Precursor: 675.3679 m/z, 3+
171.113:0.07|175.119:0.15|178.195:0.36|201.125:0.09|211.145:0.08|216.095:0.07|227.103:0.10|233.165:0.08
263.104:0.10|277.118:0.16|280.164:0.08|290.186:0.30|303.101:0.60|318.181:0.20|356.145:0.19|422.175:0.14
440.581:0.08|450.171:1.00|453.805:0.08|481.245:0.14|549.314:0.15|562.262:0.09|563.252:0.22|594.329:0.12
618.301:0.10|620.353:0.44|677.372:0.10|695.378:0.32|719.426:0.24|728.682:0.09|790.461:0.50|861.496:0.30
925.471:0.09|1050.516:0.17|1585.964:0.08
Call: [+57.0215]-FIYITPEELAAVANFIR
Probability correct: 70%
Labelled peaks:
171.113  internal AV
175.119  y1
227.103  internal PE
290.186  a2
318.181  b2
356.145  internal PEE
481.245  b3
549.314  y4
594.329  b4
620.353  y5
677.372  b5-H2O
695.378  b5
719.426  y6
790.461  y7
861.496  y8
1050.516  b8

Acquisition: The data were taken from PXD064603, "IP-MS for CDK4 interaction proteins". In terms of species, the sample is from Homo sapiens. The enzyme used for digestion was trypsin. Run on Orbitrap Fusion Lumos, fragmented with HCD.